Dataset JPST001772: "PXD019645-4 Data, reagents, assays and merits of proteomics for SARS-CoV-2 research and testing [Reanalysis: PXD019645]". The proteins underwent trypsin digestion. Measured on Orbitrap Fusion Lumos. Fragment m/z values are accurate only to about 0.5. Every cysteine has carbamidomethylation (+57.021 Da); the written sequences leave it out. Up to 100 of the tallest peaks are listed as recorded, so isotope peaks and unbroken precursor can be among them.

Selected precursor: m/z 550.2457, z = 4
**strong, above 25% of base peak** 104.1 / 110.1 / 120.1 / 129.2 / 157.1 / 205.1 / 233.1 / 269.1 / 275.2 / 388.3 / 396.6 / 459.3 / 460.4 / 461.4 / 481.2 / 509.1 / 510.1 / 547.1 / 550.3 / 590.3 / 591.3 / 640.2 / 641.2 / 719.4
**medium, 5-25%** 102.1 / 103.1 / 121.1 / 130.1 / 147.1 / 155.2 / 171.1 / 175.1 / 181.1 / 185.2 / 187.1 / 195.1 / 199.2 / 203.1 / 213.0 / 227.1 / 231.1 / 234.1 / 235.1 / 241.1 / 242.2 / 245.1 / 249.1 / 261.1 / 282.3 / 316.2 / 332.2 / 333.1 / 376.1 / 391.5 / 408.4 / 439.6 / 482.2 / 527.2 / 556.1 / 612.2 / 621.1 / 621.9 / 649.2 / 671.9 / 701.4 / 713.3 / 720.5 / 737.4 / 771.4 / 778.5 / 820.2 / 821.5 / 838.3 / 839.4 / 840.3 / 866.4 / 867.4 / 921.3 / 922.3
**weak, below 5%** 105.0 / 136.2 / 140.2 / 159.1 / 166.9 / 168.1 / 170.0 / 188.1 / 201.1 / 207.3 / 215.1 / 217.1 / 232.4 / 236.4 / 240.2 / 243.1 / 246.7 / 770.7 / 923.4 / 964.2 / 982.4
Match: EEMHMPTTMEDFEMALKK
Probability correct: 99%
Other contenders: none
Precursor error: -1.2 ppm
Backbone bonds with an ion: 11 of 17
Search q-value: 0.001
Peaks accounted for:
Imm-M 104.1
Imm-H 110.1
Imm-F 120.1
y1-H2O+ 129.2
y1+ 147.1
a2+ 231.1
y2+ 275.2
y3+ 388.3
y4+ 459.3
b4-H2O+ 509.1
b4-H2O+ iso1 510.1
b4+ 527.2
y9++ 556.1
y5+ 590.3
y10++ 621.1
b5-H2O+ 640.2
b5-H2O+ iso1 641.2
y11++ 671.9
y6-H2O+ 701.4
y6+ 719.4
y6+ iso1 720.5
b7-H2O+ 838.3
y7+ 866.4
y7+ iso1 867.4